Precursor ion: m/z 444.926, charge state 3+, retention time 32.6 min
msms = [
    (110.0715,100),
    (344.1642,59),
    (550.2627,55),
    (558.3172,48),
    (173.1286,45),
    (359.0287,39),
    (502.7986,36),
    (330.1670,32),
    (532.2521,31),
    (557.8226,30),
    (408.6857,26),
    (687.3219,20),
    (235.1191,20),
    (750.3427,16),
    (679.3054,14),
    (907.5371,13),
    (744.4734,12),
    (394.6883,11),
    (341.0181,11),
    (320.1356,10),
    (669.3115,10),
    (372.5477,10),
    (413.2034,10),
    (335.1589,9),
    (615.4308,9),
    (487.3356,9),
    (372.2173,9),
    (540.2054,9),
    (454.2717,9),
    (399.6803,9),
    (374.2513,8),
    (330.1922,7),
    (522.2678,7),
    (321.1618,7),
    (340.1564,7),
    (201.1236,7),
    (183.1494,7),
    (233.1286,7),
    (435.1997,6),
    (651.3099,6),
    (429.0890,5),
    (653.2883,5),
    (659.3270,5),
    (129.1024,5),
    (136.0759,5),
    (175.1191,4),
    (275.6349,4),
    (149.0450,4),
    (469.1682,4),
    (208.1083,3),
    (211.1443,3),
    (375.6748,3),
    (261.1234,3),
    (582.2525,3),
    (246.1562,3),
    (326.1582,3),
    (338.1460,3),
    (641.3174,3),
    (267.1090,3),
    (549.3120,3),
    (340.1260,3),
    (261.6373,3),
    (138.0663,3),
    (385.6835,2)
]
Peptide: SIQPYEKIKAR
Confidence in the match: 99%
Modified residues: none | Explained intensity: 27% | Source protein: UTP--glucose-1-phosphate uridylyltransferase (UGP2, Q16851) | Residues: 85-95 | Precursor neutral mass: 1331.756 Da
Assigned peaks: 136.0759: immonium Y, 173.1286: a2, 175.1191: y1, 201.1236: b2, 246.1562: y2, 374.2513: y3, 454.2717: y7++, 487.3356: y4, 502.7986: y8++, 557.8226: y9-H2O++, 558.3172: y9-NH3++, 615.4308: y5, 744.4734: y6, 907.5371: y7

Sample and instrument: This one is from Homo sapiens. Conditions of this sample: extract: HLA-I bound peptides (immunoprecipitation). No enzymatic digestion preceded the measurement of these peptides. Peptides were fragmented with HCD and the spectra were recorded on Orbitrap Fusion Lumos.